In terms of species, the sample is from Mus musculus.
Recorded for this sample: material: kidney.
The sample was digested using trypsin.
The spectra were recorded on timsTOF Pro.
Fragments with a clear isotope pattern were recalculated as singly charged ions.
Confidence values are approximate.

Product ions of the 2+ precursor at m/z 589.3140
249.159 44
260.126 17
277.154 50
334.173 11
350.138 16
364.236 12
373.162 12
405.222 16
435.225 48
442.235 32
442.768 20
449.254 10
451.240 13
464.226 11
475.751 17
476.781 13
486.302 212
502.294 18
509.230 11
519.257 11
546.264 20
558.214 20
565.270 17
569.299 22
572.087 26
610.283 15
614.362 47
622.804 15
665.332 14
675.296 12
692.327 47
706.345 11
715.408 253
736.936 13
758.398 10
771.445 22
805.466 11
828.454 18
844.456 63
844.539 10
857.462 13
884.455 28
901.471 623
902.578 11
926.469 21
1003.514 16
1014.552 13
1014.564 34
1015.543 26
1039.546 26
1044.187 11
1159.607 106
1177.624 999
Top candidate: YLGETQPK(hib)R
Probability correct: 90%
PTMs: hydroxyisobutyrylation on K8 | Monoisotopic mass: 1176.6139 Da | Cleavages seen: 7 of 8 | Protein: Deoxynucleoside triphosphate triphosphohydrolase SAMHD1 (Samhd1, Q60710) | Taxon: Mus musculus | Observed mass: 1176.613 Da
Labelled peaks:
m/z 486.30: y3
m/z 614.36: y4
m/z 715.41: y5
m/z 844.46: y6
m/z 901.47: y7
m/z 451.24: y7^2
m/z 1014.55: y8
m/z 277.15: b2
m/z 334.17: b3
m/z 692.33: b6
m/z 1003.51: b8
m/z 884.46: y7-NH3
m/z 442.24: y7-H2O^2
m/z 675.30: b6-NH3
m/z 249.16: a2
m/z 1177.62: p